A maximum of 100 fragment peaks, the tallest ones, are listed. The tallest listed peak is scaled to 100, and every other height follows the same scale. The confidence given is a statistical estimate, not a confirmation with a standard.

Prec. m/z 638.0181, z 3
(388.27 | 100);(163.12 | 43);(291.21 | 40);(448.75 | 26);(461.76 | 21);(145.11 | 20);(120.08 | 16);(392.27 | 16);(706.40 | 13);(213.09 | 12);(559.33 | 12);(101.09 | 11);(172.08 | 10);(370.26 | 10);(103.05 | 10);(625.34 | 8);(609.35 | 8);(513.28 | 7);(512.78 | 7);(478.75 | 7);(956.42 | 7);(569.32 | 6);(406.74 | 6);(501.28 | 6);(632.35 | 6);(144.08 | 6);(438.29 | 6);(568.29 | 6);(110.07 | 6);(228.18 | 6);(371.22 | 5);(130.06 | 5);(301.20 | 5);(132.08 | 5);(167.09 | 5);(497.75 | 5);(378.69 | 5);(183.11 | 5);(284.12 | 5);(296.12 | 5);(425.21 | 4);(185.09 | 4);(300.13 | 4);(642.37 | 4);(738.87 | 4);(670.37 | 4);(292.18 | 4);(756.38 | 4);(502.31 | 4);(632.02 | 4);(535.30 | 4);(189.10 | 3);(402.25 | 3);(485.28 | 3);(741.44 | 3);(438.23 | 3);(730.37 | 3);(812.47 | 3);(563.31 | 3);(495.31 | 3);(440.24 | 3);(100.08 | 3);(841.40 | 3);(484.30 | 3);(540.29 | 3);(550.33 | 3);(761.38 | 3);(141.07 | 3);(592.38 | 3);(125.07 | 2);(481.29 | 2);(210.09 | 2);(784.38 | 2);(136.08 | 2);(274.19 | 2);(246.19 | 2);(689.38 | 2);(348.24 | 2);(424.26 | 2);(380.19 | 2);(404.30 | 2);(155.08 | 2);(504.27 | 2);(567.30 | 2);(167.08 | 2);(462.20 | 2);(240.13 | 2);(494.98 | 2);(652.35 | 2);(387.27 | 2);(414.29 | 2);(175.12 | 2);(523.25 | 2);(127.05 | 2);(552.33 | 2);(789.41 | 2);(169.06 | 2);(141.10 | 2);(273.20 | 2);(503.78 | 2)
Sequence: (itraq4)-MK(itraq4)PVPDLVPGNFK(itraq4) plus a calcium ion in place of two protons (+37.947 Da), site not determined
Certainty: fairly high, 90%
Protein: Fibrinogen alpha chain (FGA, P02671)
Protein positions: 226-238
Measured neutral mass: 1911.032 Da
Assignments: 291.21 y1, 145.11 whole tag, 120.08 imm(F), 706.40 y5, 609.35 y4, 632.35 precursor-NH3³⁺, 438.29 y2, 497.75 b6²⁺, 632.02 precursor-H2O³⁺, 535.30 y3-NH3, 274.19 y1-NH3, 689.38 y5-NH3, 652.35 b9²⁺, 552.33 y3, 273.20 y1-H2O

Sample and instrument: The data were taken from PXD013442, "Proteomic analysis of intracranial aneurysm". Organism(s): Homo sapiens. Conditions of this sample: material: brain vessel tissue; groups in itraq mix: control and three intracranial aneurysm subgroups (pooled). The proteins underwent trypsin digestion. Instrument used: LTQ Orbitrap. Fragmentation used: HCD.